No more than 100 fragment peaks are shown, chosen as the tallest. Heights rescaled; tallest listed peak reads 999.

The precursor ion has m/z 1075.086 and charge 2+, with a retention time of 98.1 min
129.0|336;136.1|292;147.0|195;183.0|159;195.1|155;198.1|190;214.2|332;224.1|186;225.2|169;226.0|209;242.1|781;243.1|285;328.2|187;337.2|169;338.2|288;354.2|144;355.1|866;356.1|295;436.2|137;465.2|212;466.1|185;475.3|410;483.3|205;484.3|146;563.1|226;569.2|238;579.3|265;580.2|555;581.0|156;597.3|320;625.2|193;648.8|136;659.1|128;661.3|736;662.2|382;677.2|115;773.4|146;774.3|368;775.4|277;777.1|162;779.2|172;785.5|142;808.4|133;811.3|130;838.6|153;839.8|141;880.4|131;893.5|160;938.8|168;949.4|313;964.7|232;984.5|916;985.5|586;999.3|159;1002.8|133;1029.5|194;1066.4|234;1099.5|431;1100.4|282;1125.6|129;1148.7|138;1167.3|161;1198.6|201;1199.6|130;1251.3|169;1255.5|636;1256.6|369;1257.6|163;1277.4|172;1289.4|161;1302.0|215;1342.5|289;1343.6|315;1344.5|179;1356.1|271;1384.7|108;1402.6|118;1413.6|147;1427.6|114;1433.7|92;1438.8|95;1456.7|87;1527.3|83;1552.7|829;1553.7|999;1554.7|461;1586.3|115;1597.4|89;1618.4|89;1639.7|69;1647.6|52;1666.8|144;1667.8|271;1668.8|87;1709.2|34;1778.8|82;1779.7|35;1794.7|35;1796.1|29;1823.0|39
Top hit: QLIQNPLSGVDPIIWEQAK [very strong]
PTMs: none | Molecular formula: C98H157N25O29 | Monoisotopic mass: 2148.1579 Da | Explained intensity: 57% | Bonds covered: 13 of 18
Interpreted peaks:
- y14 13C, 1553.7
- y8, 984.5
- b3, 355.1
- y14, 1552.7
- b2, 242.1
- y5, 661.3
- y11, 1255.5
- y8 13C, 985.5
- b5-NH3, 580.2
- y9, 1099.5
- y4, 475.3
- y5 13C, 662.2
- y11 13C, 1256.6
- y6, 774.3
- y1-H2O, 129.0
- a2, 214.2
- b5, 597.3
- b3 13C, 356.1
- y12, 1342.5
- b3-NH3, 338.2
- y9 13C, 1100.4
- b5-H2O, 579.3
- a5, 569.2
- b4-H2O, 465.2
- b4, 483.3
- y10, 1198.6
- y1, 147.0
- y3-H2O, 328.2
- b2-H2O, 224.1
- b3-H2O, 337.2
- b5-NH3 13C, 581.0
- y15, 1666.8
- y10 13C, 1199.6
- b6-NH3, 677.2
- y16, 1794.7

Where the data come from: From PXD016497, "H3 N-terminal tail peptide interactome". The sample comes from Xenopus laevis. Sample conditions: material: egg extract; extract: biotinylated H3.3 N-terminal tail peptide pull-down, streptavidin beads. Protease used: trypsin. For these measurements the instrument was Orbitrap Fusion and fragmentation was done by HCD. Fragment m/z values are accurate only to about 0.5.